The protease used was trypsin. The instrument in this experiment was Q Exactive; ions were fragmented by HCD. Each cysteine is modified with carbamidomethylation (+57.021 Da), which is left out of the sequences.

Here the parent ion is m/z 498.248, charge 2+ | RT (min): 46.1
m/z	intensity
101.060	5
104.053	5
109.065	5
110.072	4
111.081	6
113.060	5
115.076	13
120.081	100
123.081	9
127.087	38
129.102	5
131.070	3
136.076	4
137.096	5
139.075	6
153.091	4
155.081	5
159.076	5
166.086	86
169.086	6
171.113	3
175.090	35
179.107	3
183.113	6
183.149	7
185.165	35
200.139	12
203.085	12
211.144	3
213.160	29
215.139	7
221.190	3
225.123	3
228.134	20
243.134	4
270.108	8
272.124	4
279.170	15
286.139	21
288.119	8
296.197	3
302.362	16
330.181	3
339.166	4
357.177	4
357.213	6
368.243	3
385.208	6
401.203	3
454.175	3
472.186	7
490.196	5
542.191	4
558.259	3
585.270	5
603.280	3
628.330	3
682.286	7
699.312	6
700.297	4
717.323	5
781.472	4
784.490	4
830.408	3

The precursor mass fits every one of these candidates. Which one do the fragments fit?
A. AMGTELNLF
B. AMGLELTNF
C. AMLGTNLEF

A

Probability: 99%
Peak identities:
104.05  imm M
120.08  imm F
159.08  internal-GT
166.09  y1
175.09  a2
200.14  internal-LN-CO
203.09  b2
215.14  internal-EL-CO
225.12  internal-EL-H2O
228.13  internal-LN
243.13  internal-EL
270.11  internal-GTE-H2O
279.17  y2
288.12  internal-GTE
339.17  internal-ELN-H2O
357.18  internal-ELN
401.20  internal-GTEL
472.19  b5-H2O
490.20  b5
585.27  b6-H2O
603.28  b6
699.31  b7-H2O
700.30  b7-NH3
717.32  b7
830.41  b8